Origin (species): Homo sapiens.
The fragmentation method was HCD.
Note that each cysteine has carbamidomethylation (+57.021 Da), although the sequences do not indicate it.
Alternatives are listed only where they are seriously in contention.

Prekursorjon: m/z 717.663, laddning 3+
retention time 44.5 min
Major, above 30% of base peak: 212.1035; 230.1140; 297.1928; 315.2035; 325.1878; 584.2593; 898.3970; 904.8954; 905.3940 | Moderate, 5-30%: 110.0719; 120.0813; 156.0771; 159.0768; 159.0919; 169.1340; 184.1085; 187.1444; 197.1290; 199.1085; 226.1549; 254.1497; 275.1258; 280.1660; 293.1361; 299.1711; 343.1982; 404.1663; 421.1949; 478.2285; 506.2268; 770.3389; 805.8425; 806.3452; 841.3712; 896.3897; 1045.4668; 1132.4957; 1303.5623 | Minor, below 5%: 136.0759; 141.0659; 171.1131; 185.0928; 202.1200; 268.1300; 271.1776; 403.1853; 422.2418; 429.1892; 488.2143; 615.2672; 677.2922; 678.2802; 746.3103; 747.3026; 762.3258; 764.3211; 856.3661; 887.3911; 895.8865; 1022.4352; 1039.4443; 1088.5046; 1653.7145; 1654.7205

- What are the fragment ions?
  b3 = 230.1140, b3-H2O = 212.1035, y16(2+) iso1 = 905.3940, b4-H2O = 325.1878, y16(2+) = 904.8954, a4 = 315.2035, y4 = 584.2593, y7 = 898.3970, y5 = 770.3389, y1 = 156.0771, y2-H2O = 275.1258, b4 = 343.1982, y2 = 293.1361, y8 = 1045.4668, immonium F = 120.0813, immonium H = 110.0719, immonium W = 159.0919, y11 = 1303.5623, y6 = 841.3712, y3 = 421.1949, y9 = 1132.4957, y14(2+) iso1 = 806.3452, internal PTSGY = 506.2268, internal PT = 199.1085, y14(2+) = 805.8425, internal GT = 159.0768, y3-NH3 = 404.1663, a3 = 202.1200, internal PT-CO = 171.1131, y16-H2O(2+) = 895.8865, immonium Y = 136.0759, internal YQH = 429.1892, y10-NH3(2+) = 615.2672, y3-H2O = 403.1853, y13(2+) = 762.3258, y15(2+) = 856.3661, internal GT-H2O = 141.0659, b5-H2O = 422.2418, b12-H2O = 1088.5046

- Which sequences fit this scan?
  * AGTLPTSGYGNSFGAWYQHH: 99%

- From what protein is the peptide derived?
  Homeobox protein DLX-4 (DLX4, Q92988), residues 210 to 229.